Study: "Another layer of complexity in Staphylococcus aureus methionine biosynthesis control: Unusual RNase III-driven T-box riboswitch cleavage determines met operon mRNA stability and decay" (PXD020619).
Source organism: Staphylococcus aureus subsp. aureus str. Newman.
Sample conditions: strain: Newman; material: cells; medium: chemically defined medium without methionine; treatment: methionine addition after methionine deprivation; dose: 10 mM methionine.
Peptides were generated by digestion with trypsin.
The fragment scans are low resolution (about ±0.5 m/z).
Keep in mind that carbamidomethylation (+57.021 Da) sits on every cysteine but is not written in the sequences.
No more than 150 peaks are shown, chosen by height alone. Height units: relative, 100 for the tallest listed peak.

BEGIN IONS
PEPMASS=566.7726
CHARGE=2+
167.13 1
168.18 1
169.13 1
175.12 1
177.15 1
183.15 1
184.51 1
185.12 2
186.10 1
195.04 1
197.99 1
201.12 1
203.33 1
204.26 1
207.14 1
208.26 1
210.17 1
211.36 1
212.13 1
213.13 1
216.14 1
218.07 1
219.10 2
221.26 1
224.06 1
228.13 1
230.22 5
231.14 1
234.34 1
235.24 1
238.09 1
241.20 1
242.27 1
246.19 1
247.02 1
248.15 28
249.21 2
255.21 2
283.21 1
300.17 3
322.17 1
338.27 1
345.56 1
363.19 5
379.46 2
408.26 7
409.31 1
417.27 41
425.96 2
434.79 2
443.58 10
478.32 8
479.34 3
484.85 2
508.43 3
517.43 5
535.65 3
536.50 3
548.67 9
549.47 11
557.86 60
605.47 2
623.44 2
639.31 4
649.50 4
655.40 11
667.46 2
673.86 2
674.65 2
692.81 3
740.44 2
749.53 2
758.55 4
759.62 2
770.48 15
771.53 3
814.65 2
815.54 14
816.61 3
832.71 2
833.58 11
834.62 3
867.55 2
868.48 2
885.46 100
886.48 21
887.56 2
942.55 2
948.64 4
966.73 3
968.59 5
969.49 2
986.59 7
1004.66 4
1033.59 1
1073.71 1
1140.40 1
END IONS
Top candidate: VFHRDDDTK
How sure: 99%
Modified residues: none
Elemental formula: C48H73N15O17
Monoisotopic mass: 1131.5309 Da
Precursor mass error: -0.2 ppm
Intensity explained: 55%
Bond coverage: 6 of 8
Precursor neutral mass: 1131.531 Da
Assigned peaks: y(2) 248.15; y(3) 363.19; b(7)^2 or y(7)^2 443.58; y(4) 478.32; y(4)+i 479.34; y(8)^2 517.43; prec-H2O^2 557.86; b(5) 655.40; y(6) 749.53; b(6) 770.48; b(6)+i 771.53; b(7)-H2O 867.55; b(7) 885.46; b(8)-H2O 968.59; b(8) 986.59